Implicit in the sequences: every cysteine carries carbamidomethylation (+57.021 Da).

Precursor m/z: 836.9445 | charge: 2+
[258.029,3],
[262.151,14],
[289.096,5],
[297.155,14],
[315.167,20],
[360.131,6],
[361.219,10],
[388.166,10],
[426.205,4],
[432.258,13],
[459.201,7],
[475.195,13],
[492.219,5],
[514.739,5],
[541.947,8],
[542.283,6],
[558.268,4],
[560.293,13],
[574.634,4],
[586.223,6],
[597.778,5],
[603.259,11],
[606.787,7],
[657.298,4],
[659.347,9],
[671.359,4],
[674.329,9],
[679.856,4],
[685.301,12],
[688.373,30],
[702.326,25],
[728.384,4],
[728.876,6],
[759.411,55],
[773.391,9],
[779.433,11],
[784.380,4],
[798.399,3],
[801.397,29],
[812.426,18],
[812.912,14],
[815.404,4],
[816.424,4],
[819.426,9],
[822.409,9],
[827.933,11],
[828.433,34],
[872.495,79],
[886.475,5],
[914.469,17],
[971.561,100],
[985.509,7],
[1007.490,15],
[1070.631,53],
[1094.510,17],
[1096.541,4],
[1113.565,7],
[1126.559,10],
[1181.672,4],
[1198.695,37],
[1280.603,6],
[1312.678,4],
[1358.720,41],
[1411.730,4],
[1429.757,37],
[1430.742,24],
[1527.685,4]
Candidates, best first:
- DKACQVVLAQQAVSR	99%
Calculated monoisotopic mass: 1671.8726 Da
Precursor mass error: +1.1 ppm
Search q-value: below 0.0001
Measured neutral mass: 1671.874 Da
Order not fixed by the main ion series: S14-R15
Marked peaks: 262.151 is y2; 289.096 is CQ internal; 297.155 is b3-H2O; 315.167 is b3; 360.131 is ACQ internal; 361.219 is y3; 388.166 is CQV internal; 432.258 is y4; 459.201 is ACQV internal; 475.195 is b4; 586.223 is b5-NH3; 603.259 is b5; 671.359 is y6-NH3; 674.329 is a6; 679.856 is y12(2+); 685.301 is b6-NH3; 688.373 is y6; 702.326 is b6; 759.411 is y7; 779.433 is y14(2+); 784.380 is b7-NH3; 801.397 is b7; 827.933 is precursor-H2O(2+); 828.433 is precursor-NH3(2+); 872.495 is y8; 886.475 is a8; 914.469 is b8; 971.561 is y9; 985.509 is b9; 1070.631 is y10; 1096.541 is b10-NH3; 1113.565 is b10; 1181.672 is y11-NH3; 1198.695 is y11; 1312.678 is b12; 1358.720 is y12; 1411.730 is b13; 1429.757 is y13
Likely also present: NNYRNAHSATTWSGQYVGGAEAR (3+, m/z 837.39): 659.347 is y7; 822.409 is y8; 1007.490 is y10; 1280.603 is y12

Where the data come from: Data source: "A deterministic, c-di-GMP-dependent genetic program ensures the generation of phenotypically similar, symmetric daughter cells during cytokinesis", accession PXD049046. The analysed material came from Myxococcus xanthus. Experimental condition: material: cells; treatment: biotin 100 µM and cephalexin 35 µg/ml; time: 4 h; medium: 1% CTT liquid medium; extract: streptavidin enrichment of biotinylated proteins, on-bead tryptic digest. Digestion of the proteins employed trypsin. How were the spectra acquired? On Orbitrap Exploris 480, using HCD.